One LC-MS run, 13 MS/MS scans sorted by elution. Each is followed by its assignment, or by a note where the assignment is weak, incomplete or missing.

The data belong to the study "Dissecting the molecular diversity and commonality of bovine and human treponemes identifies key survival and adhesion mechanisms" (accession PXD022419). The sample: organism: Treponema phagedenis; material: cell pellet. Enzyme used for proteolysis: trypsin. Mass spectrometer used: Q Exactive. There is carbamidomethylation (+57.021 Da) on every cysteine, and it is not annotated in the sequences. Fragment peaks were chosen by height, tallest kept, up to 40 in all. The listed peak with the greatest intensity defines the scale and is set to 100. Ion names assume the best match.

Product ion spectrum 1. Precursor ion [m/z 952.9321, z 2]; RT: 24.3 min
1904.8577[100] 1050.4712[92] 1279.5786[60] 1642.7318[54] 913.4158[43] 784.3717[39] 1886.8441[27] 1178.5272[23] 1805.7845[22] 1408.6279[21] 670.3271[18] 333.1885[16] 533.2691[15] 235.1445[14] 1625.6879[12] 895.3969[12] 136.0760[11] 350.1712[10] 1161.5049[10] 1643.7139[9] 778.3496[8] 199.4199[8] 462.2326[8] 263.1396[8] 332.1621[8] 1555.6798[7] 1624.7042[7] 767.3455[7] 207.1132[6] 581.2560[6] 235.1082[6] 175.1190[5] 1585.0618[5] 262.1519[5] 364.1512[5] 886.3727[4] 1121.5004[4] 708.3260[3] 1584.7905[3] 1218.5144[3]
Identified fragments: 175.1190 y1 +R, 262.1519 y2 +S, 333.1885 y3 +A, 462.2326 y4 +E, 533.2691 y5 +A, 670.3271 y6 +H, 784.3717 y7 +N, 913.4158 y8 +E, 1050.4712 y9 +H, 1178.5272 y10 +Q, 1279.5786 y11 +T, 1408.6279 y12 +E, 1555.6798 y13 +F, 778.3496 y13(2+), 1642.7318 y14 +S, 1805.7845 y15 +Y, 263.1396 b2 +VY, 350.1712 b3 +S, 1121.5004 b9, 1643.7139 b14, 767.3455 y7-17, 895.3969 y8-18, 1161.5049 y10-17, 581.2560 y10-17(2+), 1624.7042 y14-18, 332.1621 b3-18, 1218.5144 b10-17, 1625.6879 b14-18, 235.1445 a2, 1904.8577 precursor, 207.1132 int(SF-28), 235.1082 int(SF), 364.1512 int(SFE), 136.0760 Y immonium
Putative IDs:
#1 VYSFETQHENHAEASR: 0.99
Mass error: +2.5 ppm; Order not fixed by the main ion series: none

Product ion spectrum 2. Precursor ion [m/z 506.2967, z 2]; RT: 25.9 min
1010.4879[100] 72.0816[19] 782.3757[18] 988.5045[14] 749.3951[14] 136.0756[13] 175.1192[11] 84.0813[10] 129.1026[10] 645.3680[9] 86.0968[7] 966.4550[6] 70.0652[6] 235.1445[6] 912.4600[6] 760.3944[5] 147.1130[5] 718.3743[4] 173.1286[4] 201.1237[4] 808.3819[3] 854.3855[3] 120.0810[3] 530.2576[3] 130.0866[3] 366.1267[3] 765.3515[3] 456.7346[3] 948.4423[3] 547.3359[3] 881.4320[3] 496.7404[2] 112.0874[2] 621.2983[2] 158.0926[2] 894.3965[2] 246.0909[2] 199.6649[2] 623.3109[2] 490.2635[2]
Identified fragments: 147.1130 y1 +K, 201.1237 b2 +TV, 129.1026 y1-18, 130.0866 y1-17, 173.1286 a2, 72.0816 V immonium, 84.0813 K-17 immonium, 86.0968 L/I immonium
Putative IDs:
#1 TVSHLVEVK: 0.85
#2 none of these: 0.15
Mass error: +2.8 ppm; Order not fixed by the main ion series: T1-V2, S3-V8

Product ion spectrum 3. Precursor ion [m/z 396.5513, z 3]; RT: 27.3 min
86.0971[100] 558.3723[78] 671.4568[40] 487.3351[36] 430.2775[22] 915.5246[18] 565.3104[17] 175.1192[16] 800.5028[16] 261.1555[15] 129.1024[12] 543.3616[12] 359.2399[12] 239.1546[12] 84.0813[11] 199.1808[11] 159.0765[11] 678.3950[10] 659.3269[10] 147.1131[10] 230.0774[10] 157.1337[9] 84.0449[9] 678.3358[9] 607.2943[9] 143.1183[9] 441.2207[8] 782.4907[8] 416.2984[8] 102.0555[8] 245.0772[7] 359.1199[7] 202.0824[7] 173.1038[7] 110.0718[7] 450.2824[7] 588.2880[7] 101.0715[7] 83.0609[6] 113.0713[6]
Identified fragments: 147.1131 y1 +K, 416.2984 y3 +IR, 487.3351 y4 +A, 558.3723 y5 +A, 671.4568 y6 +L, 800.5028 y7 +E, 915.5246 y8 +D, 159.0765 b2 +AS, 129.1024 y1-18, 782.4907 y7-18, 202.0824 int(SN), 230.0774 int(ND), 245.0772 int(DE), 359.1199 int(NDE), 84.0449 E-18 immonium, 84.0813 K-17 immonium, 86.0971 L/I immonium, 102.0555 E immonium
Putative IDs:
#1 ASNDELAAIRK: 0.99
Mass error: +1.2 ppm; Order not fixed by the main ion series: A1-S2, I9-R10

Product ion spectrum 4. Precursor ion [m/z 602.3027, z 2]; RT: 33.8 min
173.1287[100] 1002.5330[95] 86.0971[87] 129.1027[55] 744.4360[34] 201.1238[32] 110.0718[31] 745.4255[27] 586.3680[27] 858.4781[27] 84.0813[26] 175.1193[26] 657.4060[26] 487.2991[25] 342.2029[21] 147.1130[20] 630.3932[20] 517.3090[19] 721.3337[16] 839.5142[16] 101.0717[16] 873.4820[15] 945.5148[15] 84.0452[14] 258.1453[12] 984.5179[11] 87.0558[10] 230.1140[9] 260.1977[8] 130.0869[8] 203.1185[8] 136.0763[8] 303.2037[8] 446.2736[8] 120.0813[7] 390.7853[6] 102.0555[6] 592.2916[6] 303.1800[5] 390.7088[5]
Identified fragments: 175.1193 y1 +R, 446.2736 y4 +LAS, 517.3090 y5 +A, 630.3932 y6 +I, 745.4255 y7 +D, 873.4820 y8 +Q, 984.5179 y9-17, 84.0452 Q-17 immonium, 86.0971 L/I immonium, 101.0717 Q immonium
Putative IDs:
#1 DSQQDIALASR: 0.99
Mass error: +1.4 ppm; Order not fixed by the main ion series: D1-Q3, L8-S10
Probable second peptide in the scan: SLGSNSAVNVVR (2+, m/z 601.83): 201.1238 b2, 258.1453 b3, 487.2991 y4, 586.3680 y5, 657.4060 y6, 744.4360 y7, 858.4781 y8, 945.5148 y9, 1002.5330 y10

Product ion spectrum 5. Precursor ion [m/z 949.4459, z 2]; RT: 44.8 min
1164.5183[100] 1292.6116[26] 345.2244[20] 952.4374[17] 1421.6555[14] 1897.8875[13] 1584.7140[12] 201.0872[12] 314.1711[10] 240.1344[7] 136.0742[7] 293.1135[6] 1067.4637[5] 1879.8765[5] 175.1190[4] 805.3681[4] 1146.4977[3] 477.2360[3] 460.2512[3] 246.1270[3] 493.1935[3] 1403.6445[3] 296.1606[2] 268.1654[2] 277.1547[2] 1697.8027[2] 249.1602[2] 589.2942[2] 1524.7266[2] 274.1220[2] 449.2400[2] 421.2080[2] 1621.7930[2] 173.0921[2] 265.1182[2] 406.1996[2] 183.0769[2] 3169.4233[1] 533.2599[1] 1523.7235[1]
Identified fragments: 175.1190 y1 +R, 345.2244 y3 +GI, 460.2512 y4 +D, 589.2942 y5 +E, 805.3681 y7 +SE, 952.4374 y8 +F, 1067.4637 y9 +D, 1164.5183 y10 +P, 1292.6116 y11 +K, 1421.6555 y12 +E, 1584.7140 y13 +Y, 1697.8027 y14 +I, 201.0872 b2 +EA, 314.1711 b3 +I, 477.2360 b4 +Y, 1146.4977 y10-18, 1403.6445 y12-18, 183.0769 b2-18, 296.1606 b3-18, 173.0921 a2, 449.2400 a4, 1897.8875 precursor, 249.1602 int(IY-28), 265.1182 int(YE-28), 277.1547 int(IY), 293.1135 int(YE), 406.1996 int(IYE), 421.2080 int(YEK), 493.1935 int(FSEE), 136.0742 Y immonium
Putative IDs:
#1 EAIYEKPDFSEEDGIR: 0.99
Mass error: +1.6 ppm; Order not fixed by the main ion series: E1-A2, S10-E11, G14-I15

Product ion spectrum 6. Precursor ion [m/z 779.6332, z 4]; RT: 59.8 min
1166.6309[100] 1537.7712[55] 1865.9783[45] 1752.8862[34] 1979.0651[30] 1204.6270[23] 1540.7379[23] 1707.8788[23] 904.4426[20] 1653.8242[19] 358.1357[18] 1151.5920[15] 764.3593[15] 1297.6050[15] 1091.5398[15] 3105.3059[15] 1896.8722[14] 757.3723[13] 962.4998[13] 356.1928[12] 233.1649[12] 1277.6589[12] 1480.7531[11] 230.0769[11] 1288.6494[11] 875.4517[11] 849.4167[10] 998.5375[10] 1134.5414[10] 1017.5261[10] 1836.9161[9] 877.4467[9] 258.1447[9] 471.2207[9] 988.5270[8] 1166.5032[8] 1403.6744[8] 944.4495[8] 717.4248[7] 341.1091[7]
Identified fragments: 717.4248 y6, 998.5375 y9 +GSH, 1166.6309 y11 +PA, 1480.7531 y14 +ANE, 1537.7712 y15 +G, 1707.8788 y17 +GL, 1836.9161 y18 +E, 258.1447 b3 +SIG, 1166.5032 b11, 1277.6589 y12-18, 356.1928 int(LGAN)
Putative IDs:
#1 SIGLFDADSMELEGLGANEPAGSHAEITKR: 0.90
Mass error: +3.5 ppm; Order not fixed by the main ion series: S1-G3, L4-E11, G14-L15, A17-E19, P20-A21, G22-H24, A25-R30
Probable second peptide in the scan: DNQLIVIHDHYLDNLTDVAK (3+, m/z 779.40): 230.0769 b2, 358.1357 b3, 471.2207 b4, 875.4517 y8, 988.5270 y9, 1151.5920 y10, 1288.6494 y11, 1403.6744 y12, 1540.7379 y13, 1653.8242 y14, 1752.8862 y15, 1865.9783 y16, 1979.0651 y17

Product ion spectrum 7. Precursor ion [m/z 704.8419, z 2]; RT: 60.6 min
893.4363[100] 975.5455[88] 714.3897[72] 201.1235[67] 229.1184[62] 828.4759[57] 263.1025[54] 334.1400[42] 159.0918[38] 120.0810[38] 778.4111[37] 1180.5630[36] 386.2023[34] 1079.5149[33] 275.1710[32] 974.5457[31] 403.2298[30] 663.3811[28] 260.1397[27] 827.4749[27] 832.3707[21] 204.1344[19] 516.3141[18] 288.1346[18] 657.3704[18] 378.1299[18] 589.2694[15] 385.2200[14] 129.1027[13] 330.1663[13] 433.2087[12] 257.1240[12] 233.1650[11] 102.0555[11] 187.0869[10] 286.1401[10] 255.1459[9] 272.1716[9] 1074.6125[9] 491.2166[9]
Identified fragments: 204.1344 y2 +GK, 275.1710 y3 +A, 403.2298 y4 +Q, 516.3141 y5 +I, 663.3811 y6 +F, 778.4111 y7 +D, 893.4363 y8 +D, 1079.5149 y9 +W, 1180.5630 y10 +T, 229.1184 b2 +VE, 330.1663 b3 +T, 129.1027 y1-18, 385.2200 y4-18, 386.2023 y4-17, 201.1235 a2, 257.1240 int(QAG), 260.1397 int(TW-28), 288.1346 int(TW), 378.1299 int(DDF), 491.2166 int(DDFI), 102.0555 E immonium, 120.0810 F immonium, 159.0918 W immonium
Putative IDs:
#1 VETWDDFIQAGK: 0.99
Mass error: +1.6 ppm; Order not fixed by the main ion series: V1-E2, G11-K12
Probable second peptide in the scan: FDAVFIGSGAGLPR (2+, m/z 703.88): 263.1025 b2, 272.1716 y2, 334.1400 b3, 433.2087 b4, 657.3704 y7, 714.3897 y8, 827.4749 y9, 974.5457 y10

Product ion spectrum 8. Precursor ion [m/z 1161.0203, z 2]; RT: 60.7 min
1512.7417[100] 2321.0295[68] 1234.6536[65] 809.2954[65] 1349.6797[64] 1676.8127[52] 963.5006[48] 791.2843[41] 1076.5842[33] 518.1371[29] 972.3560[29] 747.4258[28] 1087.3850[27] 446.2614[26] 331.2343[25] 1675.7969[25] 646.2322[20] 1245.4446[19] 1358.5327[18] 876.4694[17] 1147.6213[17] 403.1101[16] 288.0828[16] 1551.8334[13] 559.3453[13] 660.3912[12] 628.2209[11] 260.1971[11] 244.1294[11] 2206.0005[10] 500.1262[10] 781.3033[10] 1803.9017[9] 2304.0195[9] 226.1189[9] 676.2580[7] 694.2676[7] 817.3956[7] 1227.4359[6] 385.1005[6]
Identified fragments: 260.1971 y2 +LK, 331.2343 y3 +A, 446.2614 y4 +D, 559.3453 y5 +L, 660.3912 y6 +T, 747.4258 y7 +S, 876.4694 y8 +E, 963.5006 y9 +S, 1076.5842 y10 +L, 1147.6213 y11 +A, 1234.6536 y12 +S, 1349.6797 y13 +D, 1512.7417 y14 +Y, 1675.7969 y15 +Y, 1803.9017 y16 +K, 2206.0005 y20, 288.0828 b3 +DGD, 403.1101 b4 +D, 518.1371 b5 +D, 646.2322 b6 +K, 809.2954 b7 +Y, 972.3560 b8 +Y, 1087.3850 b9 +D, 1245.4446 b11 +SA, 1358.5327 b12 +L, 385.1005 b4-18, 500.1262 b5-18, 628.2209 b6-18, 791.2843 b7-18, 1227.4359 b11-18, 781.3033 a7, 2321.0295 precursor, 244.1294 int(DK)
Putative IDs:
#1 DGDDDKYYDSALSESTLDALK: 0.99
Mass error: +1.3 ppm; Order not fixed by the main ion series: G2-D3, L20-K21

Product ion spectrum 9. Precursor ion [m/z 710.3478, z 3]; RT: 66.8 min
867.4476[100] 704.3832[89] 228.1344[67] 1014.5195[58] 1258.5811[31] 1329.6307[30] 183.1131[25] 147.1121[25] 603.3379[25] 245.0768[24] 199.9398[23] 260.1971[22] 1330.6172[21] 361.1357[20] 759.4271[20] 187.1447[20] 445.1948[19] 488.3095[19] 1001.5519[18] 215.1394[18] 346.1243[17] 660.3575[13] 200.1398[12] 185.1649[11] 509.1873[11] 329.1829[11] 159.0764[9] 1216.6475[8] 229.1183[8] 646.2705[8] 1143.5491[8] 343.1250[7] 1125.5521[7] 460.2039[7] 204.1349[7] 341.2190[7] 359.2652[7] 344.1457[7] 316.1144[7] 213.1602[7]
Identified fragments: 147.1121 y1 +K, 260.1971 y2 +L, 359.2652 y3 +V, 488.3095 y4 +E, 603.3379 y5 +D, 704.3832 y6 +T, 867.4476 y7 +Y, 1014.5195 y8 +F, 1143.5491 y9 +E, 1258.5811 y10 +D, 1329.6307 y11 +A, 228.1344 b3 +GAV, 341.2190 b4 +I, 1125.5521 y9-18, 200.1398 a3, 159.0764 int(TG), 185.1649 int(VI-28), 187.1447 int(IT-28), 213.1602 int(VI), 215.1394 int(IT), 229.1183 int(EV), 245.0768 int(DE), 316.1144 int(ADE), 344.1457 int(DEV), 346.1243 int(TDE), 361.1357 int(TGSD), 445.1948 int(TDEV), 509.1873 int(YTDE)
Putative IDs:
#1 GAVITGSDVADEFYTDEVLK: 0.99
Mass error: +0.2 ppm; Order not fixed by the main ion series: G1-V3, T5-V9

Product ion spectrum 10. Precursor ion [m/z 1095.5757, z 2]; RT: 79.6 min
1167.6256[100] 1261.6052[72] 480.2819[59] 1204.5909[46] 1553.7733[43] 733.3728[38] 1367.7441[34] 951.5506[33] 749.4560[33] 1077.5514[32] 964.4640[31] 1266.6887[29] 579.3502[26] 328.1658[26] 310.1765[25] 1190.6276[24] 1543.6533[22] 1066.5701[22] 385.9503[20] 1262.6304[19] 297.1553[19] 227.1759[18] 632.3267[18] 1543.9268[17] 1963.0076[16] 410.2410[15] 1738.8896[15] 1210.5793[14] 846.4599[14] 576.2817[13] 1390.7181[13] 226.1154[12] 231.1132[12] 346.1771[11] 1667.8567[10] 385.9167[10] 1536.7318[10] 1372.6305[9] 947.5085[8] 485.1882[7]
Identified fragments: 964.4640 y8, 1077.5514 y9 +I, 1190.6276 y10 +L, 1390.7181 y12 +EA, 1553.7733 y13 +Y, 1963.0076 y17, 1536.7318 y13-17
Putative IDs:
#1 NIPQALYEALIYCANPAIR: 0.90
Mass error: +3.0 ppm; Order not fixed by the main ion series: N1-I2, P3-L6, E8-A9, Y12-R19

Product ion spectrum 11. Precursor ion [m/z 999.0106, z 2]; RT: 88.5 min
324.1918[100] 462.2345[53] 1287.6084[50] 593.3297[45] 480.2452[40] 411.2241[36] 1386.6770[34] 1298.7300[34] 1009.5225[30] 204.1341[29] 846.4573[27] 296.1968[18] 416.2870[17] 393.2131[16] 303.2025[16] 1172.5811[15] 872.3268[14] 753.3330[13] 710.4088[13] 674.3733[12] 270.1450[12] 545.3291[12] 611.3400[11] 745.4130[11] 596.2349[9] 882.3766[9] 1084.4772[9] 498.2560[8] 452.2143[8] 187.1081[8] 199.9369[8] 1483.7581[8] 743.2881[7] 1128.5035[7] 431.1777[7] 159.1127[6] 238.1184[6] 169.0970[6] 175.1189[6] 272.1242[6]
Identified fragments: 204.1341 y2 +GK, 303.2025 y3 +V, 416.2870 y4 +L, 545.3291 y5 +E, 674.3733 y6 +E, 745.4130 y7 +A, 846.4573 y8 +T, 1009.5225 y9 +Y, 1172.5811 y10 +Y, 1287.6084 y11 +D, 1386.6770 y12 +V, 324.1918 b3 +[Gln->pyro-Glu]-QIV, 411.2241 b4 +S, 498.2560 b5 +S, 611.3400 b6 +L, 710.4088 b7 +V, 187.1081 y2-17, 393.2131 b4-18, 480.2452 b5-18, 593.3297 b6-18, 296.1968 a3, 431.1777 int(TAEE)
Putative IDs:
#1 [Gln->pyro-Glu]-QIVSSLVDYYTAEELVGK: 0.99
Mass error: +1.3 ppm; Order not fixed by the main ion series: Q1-V3, G17-K18

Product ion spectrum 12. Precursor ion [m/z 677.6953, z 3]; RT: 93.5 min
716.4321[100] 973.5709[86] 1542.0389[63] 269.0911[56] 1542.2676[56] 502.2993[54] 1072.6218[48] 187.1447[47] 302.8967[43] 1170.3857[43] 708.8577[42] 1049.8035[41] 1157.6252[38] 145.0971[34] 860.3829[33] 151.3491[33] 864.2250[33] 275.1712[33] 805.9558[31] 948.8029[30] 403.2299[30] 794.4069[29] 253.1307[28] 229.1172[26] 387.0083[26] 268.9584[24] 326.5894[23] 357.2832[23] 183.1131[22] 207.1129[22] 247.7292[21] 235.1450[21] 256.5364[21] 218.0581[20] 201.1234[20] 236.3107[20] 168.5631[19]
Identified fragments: 275.1712 y3 +AGK, 403.2299 y4 +Q, 502.2993 y5 +V, 716.4321 y7 +TL, 973.5709 y10 +SAV, 218.0581 b2 +GC, 860.3829 b8, 805.9558 y16-17(2+)
Putative IDs:
#1 GCSVEDIVVVSAVTLVQAGK: 0.90
Mass error: -3.8 ppm; Order not fixed by the main ion series: G1-C2, S3-V8, S11-V13, T14-L15, A18-K20

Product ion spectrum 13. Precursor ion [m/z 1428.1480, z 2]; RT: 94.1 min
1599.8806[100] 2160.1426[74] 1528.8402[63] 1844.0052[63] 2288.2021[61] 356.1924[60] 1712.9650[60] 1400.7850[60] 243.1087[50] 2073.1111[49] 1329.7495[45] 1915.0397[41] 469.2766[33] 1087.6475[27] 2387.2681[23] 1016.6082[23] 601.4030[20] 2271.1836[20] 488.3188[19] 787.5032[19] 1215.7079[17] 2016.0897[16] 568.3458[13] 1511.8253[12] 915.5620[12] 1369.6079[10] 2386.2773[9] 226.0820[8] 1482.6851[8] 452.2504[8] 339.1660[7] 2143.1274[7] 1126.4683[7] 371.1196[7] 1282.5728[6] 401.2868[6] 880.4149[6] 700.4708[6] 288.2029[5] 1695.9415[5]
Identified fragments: 880.4149 y10, 1282.5728 y14, 1369.6079 y15 +S, 1482.6851 y16 +L, 371.1196 b4-18
Putative IDs:
#1 [Acetyl]-SDGSISQDEIDALLSGVDMGGFGGASEAK: 0.60
#2 none of these: 0.40
Probable second peptide in the scan: NQILVQSGTAMLAQANQATQSVLSLLR (2+, m/z 1428.28): 243.1087 b2, 288.2029 y2, 356.1924 b3, 401.2868 y3, 469.2766 b4, 488.3188 y4, 568.3458 b5, 601.4030 y5, 700.4708 y6, 787.5032 y7, 915.5620 y8, 1016.6082 y9, 1087.6475 y10, 1215.7079 y11, 1329.7495 y12, 1400.7850 y13, 1528.8402 y14, 1599.8806 y15, 1712.9650 y16, 1844.0052 y17, 1915.0397 y18, 2016.0897 y19, 2073.1111 y20, 2160.1426 y21, 2288.2021 y22, 2387.2681 y23